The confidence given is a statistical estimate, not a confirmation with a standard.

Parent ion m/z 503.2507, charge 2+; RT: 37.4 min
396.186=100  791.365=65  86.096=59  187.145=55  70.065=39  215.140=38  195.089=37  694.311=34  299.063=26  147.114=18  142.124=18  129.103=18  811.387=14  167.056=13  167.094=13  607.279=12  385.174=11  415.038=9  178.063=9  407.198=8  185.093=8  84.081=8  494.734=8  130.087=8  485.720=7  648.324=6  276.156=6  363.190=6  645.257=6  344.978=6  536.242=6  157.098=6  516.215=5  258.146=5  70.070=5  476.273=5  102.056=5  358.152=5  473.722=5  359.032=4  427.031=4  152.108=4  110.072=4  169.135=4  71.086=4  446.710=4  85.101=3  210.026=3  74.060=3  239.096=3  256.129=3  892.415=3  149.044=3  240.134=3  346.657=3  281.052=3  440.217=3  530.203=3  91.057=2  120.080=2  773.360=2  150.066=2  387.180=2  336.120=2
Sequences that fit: {"ITPSAEMEK": 0.70, "LTPSAEMEK": 0.30}
I/L variants: identical fragment masses.
Observed mass: 1004.487 Da
Ion assignments for the first candidate: immonium P (70.065), immonium T (74.060), immonium K-NH3 (84.081), immonium L/I (86.096), immonium E (102.056), y1-H2O (129.103), y1-NH3 (130.087), y1 (147.114), internal PS-CO (157.098), internal PS (185.093), a2 (187.145), b2 (215.140), internal PSA (256.129), y2-H2O (258.146), y2 (276.156), internal PSAE (385.174), y7-H2O²⁺ (387.180), y7²⁺ (396.186), y3 (407.198), y8²⁺ (446.710), precursor-NH3²⁺ (494.734), internal PSAEM (516.215), y4 (536.242), y5 (607.279), internal PSAEME (645.257), y6 (694.311), y7-H2O (773.360), y7 (791.365), y8 (892.415)
Apparently also in the isolation window: GHYGDISEK (2+), giving b2 (195.089), b3 (358.152), y3 (363.190), y4 (476.273), b5 (530.203), y6 (648.324), y7 (811.387)

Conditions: For digestion, trypsin was used. What were the spectra measured on? Q Exactive.